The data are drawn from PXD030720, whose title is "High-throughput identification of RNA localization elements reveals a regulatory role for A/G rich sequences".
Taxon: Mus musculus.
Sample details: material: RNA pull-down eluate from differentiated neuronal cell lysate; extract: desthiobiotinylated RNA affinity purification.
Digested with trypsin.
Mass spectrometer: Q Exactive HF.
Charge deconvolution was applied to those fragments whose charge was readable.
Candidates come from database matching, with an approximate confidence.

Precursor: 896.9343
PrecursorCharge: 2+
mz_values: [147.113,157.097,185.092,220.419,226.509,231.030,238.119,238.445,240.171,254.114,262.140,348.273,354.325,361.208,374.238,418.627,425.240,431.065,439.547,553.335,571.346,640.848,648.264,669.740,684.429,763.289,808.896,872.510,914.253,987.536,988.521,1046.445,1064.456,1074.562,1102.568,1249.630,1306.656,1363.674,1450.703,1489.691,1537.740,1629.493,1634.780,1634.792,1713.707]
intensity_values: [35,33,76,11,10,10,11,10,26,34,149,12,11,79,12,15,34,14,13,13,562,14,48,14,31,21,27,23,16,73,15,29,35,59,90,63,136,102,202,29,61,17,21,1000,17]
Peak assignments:
1634.792 y16
571.346 y5
1450.703 y14
262.140 y2
1306.656 y12
1363.674 y13
1102.568 y10
361.208 y3
185.092 int. PS
987.536 y9
1249.630 y11
1537.740 y15
147.113 y1
425.240 int. PLVD
157.097 int. PS-CO
684.429 y6
808.896 y16-H2O 2+
872.510 y8
553.335 y5-H2O
238.119 b3-H2O
Sequence: GTPSSGGFDDSTLPLVDK
Estimated probability: 99%
Modifications: none | Monoisotopic mass: 1791.8527 Da | Bond coverage: 14 of 17 | Species: Mus musculus | Observed mass: 1791.854 Da